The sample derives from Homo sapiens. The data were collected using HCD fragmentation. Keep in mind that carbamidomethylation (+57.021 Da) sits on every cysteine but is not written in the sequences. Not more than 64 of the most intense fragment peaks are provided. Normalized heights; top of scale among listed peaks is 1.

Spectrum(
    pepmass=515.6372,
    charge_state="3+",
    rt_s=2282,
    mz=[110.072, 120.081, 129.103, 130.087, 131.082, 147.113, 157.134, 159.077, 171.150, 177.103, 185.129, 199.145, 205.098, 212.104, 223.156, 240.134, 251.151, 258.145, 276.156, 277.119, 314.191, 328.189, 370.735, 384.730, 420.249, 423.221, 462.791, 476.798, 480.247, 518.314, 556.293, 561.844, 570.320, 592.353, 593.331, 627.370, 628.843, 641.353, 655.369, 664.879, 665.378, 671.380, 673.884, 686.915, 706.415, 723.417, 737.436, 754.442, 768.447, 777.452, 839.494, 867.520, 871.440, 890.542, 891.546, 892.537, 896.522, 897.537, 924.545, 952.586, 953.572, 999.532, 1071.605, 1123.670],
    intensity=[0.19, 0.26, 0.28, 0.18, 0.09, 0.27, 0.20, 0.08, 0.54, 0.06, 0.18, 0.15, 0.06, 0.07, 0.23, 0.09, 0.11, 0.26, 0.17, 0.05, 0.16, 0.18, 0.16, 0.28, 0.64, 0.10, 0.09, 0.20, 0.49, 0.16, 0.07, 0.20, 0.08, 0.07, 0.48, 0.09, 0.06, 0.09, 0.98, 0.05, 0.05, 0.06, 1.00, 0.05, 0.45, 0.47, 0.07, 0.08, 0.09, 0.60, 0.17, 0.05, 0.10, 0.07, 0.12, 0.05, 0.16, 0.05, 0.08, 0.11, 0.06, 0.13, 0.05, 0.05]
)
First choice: TFIRHIALLGFEK
Reliability: confident
Modified residues: none; Molecular formula: C74H117N19O17; Monoisotopic mass: 1543.8875 Da; Mass error: +1.5 ppm
Assignments: 110.072 = H immonium | 120.081 = F immonium | 129.103 = y1-H2O | 130.087 = y1-NH3 | 147.113 = y1 | 157.134 = internal IA-CO | 177.103 = internal GF-CO | 185.129 = internal IA | 205.098 = internal GF | 223.156 = internal HI-CO | 251.151 = internal HI | 258.145 = y2-H2O | 276.156 = y2 | 277.119 = internal FE | 328.189 = b5 2+ | 384.730 = b6 2+ | 420.249 = b7 2+ | 423.221 = y3 | 480.247 = y4 | 518.314 = b4 | 561.844 = b10 2+ | 592.353 = y10 2+ | 593.331 = y5 | 627.370 = a5 | 655.369 = b5 | 706.415 = y6 | 768.447 = b6 | 777.452 = y7 | 839.494 = b7 | 890.542 = y8